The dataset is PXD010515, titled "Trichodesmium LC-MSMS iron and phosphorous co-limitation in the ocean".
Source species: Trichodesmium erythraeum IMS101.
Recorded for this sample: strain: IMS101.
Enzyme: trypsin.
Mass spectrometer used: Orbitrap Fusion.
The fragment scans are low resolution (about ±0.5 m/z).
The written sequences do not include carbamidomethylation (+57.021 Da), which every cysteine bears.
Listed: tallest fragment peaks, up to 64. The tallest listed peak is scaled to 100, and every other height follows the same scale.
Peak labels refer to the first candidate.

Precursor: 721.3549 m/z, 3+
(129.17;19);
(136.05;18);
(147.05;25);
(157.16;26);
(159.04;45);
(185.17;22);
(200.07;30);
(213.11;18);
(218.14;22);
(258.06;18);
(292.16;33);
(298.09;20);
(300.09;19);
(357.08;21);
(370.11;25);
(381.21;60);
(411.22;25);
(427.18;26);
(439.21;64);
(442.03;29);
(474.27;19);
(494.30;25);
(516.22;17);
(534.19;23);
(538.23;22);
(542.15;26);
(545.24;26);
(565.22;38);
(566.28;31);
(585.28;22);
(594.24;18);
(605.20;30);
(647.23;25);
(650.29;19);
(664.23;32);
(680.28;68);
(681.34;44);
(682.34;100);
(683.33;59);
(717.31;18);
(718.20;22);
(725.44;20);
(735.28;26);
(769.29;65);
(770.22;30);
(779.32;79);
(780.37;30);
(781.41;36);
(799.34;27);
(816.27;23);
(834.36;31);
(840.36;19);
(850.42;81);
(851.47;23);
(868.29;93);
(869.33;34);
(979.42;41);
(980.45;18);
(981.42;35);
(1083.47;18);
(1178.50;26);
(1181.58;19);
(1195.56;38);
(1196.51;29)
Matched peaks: 682.34 is y6+, 868.29 is b8+, 769.29 is b7+, 683.33 is y6+ 13C, 159.04 is W immonium, 1195.56 is b11+, 781.41 is y7+, 981.42 is b9+, 869.33 is b8+ 13C, 770.22 is b7+ 13C, 1196.51 is b11+ 13C, 427.18 is b3+, 542.15 is b4+, 1178.50 is b11-NH3+, 147.05 is y1+, 585.28 is y5+, 357.08 is b6++, 298.09 is b2+, 300.09 is b5++, 129.17 is y1-H2O+, 1181.58 is y10+, 840.36 is a8+
Peptide call: CHEN(deam)GIGVIVDWVPGHFPK
Confidence in the match: almost certain, 98%
Calculated monoisotopic mass: 2161.0415 Da; Explained intensity: 38%; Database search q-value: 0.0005; Residues whose order the peaks leave open: C1-H2, V10-D11, G15-P18